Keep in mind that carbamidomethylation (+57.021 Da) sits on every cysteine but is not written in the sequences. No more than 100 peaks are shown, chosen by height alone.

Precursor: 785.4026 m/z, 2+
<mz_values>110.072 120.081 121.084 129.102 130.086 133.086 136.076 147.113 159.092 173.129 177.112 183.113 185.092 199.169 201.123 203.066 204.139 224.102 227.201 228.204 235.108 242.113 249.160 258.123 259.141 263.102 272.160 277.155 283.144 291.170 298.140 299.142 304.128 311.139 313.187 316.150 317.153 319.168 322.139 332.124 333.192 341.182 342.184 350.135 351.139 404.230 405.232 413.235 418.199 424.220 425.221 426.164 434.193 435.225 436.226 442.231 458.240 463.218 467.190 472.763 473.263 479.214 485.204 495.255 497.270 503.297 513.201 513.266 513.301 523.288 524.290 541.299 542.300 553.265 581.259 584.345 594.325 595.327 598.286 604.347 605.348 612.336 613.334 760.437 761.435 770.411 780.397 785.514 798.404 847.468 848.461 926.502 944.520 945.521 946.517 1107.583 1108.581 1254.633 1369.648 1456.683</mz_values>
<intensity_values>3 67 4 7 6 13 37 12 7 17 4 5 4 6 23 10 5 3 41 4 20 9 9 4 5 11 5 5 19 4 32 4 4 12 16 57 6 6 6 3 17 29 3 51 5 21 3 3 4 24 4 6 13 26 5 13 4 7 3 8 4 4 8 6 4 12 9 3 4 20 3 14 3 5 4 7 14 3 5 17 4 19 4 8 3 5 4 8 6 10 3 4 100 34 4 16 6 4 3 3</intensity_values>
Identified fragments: 120.081 immonium F | 121.084 immonium F isotope | 129.102 y1-H2O+ | 130.086 y1-NH3+ | 136.076 immonium Y | 147.113 y1+ | 159.092 immonium W | 173.129 a2+ | 183.113 b2-H2O+ | 185.092 internal PS | 201.123 b2+ | 203.066 internal SD | 224.102 internal PSG-H2O | 235.108 internal DF-CO | 242.113 internal PSG | 258.123 internal AW | 263.102 internal DF | 272.160 internal TVA | 283.144 internal FY-CO | 298.140 b3-H2O+ | 299.142 b3-H2O+ isotope | 311.139 internal FY | 316.150 b3+ | 317.153 b3+ isotope | 332.124 internal SDF-H2O | 333.192 y2+ | 341.182 internal PSGV | 342.184 internal PSGV isotope | 350.135 internal SDF | 351.139 internal SDF isotope | 404.230 y3+ | 405.232 y3+ isotope | 426.164 internal DFY | 435.225 a4+ | 436.226 a4+ isotope | 442.231 internal PSGVT | 458.240 internal TVAW | 463.218 b4+ | 472.763 y9++ | 473.263 y9++ isotope | 503.297 y4+ | 513.201 internal SDFY | 541.299 internal PSGVTV | 542.300 internal PSGVTV isotope | 604.347 y5+ | 605.348 y5+ isotope | 760.437 y7+ | 761.435 y7+ isotope | 847.468 y8+ | 926.502 y9-H2O+ | 944.520 y9+ | 945.521 y9+ isotope | 946.517 y9+ 2nd isotope | 1107.583 y10+ | 1108.581 y10+ isotope
Suggested sequence: ISDFYPSGVTVAWK (prob. 99%)
Molecular formula: C75H108N16O21
Calculated monoisotopic mass: 1568.7875 Da
Mass error: +2.0 ppm
Intensity explained: 71%
Observed mass: 1568.791 Da
Order taken from the database: I1-S2, G8-V9

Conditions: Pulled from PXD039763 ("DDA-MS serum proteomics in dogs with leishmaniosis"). Taxonomy: Canis lupus familiaris. Serum from healthy and Leishmania-infected dogs was pooled and processed by enrichment and fractionation to build a DDA spectral library for later SWATH-MS. Digestion: trypsin. The instrument used was Q Exactive.